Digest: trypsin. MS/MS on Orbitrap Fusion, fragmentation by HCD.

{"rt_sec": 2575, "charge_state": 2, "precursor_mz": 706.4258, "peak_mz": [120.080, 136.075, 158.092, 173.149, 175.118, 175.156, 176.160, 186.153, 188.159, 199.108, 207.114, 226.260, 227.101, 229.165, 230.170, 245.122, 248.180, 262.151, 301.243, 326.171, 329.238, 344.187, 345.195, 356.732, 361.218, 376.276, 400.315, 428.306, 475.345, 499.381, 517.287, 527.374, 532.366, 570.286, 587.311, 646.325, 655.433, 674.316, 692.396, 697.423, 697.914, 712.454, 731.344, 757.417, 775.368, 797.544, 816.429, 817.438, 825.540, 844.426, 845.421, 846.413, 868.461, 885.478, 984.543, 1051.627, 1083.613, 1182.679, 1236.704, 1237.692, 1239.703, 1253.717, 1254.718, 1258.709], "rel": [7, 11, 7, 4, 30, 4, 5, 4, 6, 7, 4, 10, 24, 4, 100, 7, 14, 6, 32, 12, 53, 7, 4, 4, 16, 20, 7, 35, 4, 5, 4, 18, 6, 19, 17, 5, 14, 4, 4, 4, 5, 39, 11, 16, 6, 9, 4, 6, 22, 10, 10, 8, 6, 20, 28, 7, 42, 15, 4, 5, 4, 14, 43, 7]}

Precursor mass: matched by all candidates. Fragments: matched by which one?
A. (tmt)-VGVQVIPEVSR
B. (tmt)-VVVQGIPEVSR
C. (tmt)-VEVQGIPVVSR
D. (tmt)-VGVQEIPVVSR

(tmt)-VVVQGIPEVSR, listed as B. How many b and y ions does each candidate match? 9 for A, 15 for B, 6 for C and 6 for D.

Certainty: 0.99
Annotation: 158.092: y1-NH3; 175.118: y1; 199.108: int(PE-CO); 227.101: int(PE); 230.170: whole tag; 245.122: y2-NH3; 262.151: y2; 301.243: a1; 326.171: int(PEV); 329.238: b1; 361.218: y3; 400.315: a2; 428.306: b2; 499.381: a3; 527.374: b3; 570.286: y5-NH3; 587.311: y5; 655.433: b4; 697.423: precursor-H2O(2+); 697.914: precursor-NH3(2+); 712.454: b5; 757.417: y7; 797.544: a6; 825.540: b6; 885.478: y8; 984.543: y9; 1051.627: b8; 1083.613: y10